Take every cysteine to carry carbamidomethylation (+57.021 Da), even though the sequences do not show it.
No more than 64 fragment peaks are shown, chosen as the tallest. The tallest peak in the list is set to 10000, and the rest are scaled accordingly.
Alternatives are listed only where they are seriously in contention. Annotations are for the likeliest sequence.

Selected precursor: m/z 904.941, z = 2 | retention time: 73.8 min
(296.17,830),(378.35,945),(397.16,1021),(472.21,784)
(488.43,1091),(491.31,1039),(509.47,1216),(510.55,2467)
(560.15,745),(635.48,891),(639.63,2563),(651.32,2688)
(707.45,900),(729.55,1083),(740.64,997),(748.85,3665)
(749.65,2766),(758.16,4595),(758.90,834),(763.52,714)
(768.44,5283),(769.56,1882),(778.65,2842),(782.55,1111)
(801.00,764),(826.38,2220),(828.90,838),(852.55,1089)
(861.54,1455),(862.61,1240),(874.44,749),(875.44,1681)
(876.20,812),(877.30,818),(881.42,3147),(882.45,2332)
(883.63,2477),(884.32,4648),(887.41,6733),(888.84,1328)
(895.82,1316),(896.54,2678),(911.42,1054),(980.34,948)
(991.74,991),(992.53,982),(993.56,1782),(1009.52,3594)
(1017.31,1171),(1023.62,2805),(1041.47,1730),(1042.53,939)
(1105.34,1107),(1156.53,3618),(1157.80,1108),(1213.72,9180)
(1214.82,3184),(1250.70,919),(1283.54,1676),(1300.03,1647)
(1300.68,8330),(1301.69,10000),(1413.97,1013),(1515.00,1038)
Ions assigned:
296.17 y2 +DR(+6.02)
510.55 y4 +TI
768.44 y6 +EE
881.42 y7 +I
1009.52 y8 +Q
1156.53 y9 +F
1213.72 y10 +G
1300.68 y11 +S
1413.97 y12 +I
707.45 y12^2+
1515.00 y13 +T
758.16 y13^2+
509.47 b4
1041.47 b9
378.35 b3-18
491.31 b4-18
635.48 b6-18
911.42 b8-17
1023.62 b9-18
895.82 precursor-18^2+
769.56 y6 iso1
1042.53 b9 iso1
1214.82 y10 iso1
Peptide call: YMTISGFQIEETIDR(+6.02)
P(correct): 99%
Modifications: a heavy SILAC label on R15; Explained intensity: 44%; Cleavages seen: 10 of 14; Precursor neutral mass: 1807.867 Da

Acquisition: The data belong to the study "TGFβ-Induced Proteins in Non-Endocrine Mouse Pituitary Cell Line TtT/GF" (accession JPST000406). Organism(s): Mus musculus. Sample details: strain: TtT/GF; material: cultured cells; silac mix: vehicle (light) and TGFβ (heavy); fraction: fraction 3. The digest was prepared with trypsin. Acquisition instrument: LTQ Orbitrap. Fragments were measured at unit resolution, so match them within 0.5 m/z.